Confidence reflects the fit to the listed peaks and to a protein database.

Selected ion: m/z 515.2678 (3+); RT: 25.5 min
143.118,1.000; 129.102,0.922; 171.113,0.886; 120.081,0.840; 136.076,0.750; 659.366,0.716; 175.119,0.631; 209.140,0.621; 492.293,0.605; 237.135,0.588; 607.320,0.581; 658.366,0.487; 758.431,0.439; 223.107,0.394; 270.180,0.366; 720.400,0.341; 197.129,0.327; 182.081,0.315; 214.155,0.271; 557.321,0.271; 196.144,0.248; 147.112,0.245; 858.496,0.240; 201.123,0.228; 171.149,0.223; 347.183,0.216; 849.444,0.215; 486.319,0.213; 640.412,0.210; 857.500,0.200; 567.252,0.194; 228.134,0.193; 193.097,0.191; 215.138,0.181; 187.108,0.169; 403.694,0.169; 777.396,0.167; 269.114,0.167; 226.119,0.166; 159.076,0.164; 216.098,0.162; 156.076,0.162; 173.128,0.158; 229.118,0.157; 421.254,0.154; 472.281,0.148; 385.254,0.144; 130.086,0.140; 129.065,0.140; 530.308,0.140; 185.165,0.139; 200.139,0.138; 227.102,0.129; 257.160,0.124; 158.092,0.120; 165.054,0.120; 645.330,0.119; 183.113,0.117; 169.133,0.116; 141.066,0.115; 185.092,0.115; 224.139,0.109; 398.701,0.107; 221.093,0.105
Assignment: HVQSDKEIDAFVR (0.99)
Modifications: none | Mass error: +1.6 ppm | Intensity explained: 30% | Bond coverage: 8 of 12 | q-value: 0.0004 | Observed mass: 1542.782 Da | Stretches of unproven order: H1-V2, Q3-D5, F11-V12
Peak annotations: 175.119 [y1]; 421.254 [y3]; 492.293 [y4]; 607.320 [y5]; 720.400 [y6]; 849.444 [y7]; 237.135 [b2]; 567.252 [b5]; 158.092 [y1-NH3]; 257.160 [y2-NH3]; 645.330 [y11-H2O(2+)]; 347.183 [b3-H2O]; 403.694 [b7-H2O(2+)]; 209.140 [a2]; 120.081 [immonium F]

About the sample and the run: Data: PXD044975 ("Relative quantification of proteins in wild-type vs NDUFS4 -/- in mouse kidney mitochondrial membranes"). Species: Mus musculus. Sample conditions: material: kidney mitochondrial membranes; genotype: Ndufs4 knockout (-/-); health: Leigh syndrome model; time: age 4-5 weeks. Peptides were produced with trypsin as the protease. MS2 spectra: HCD, acquired on Q Exactive HF.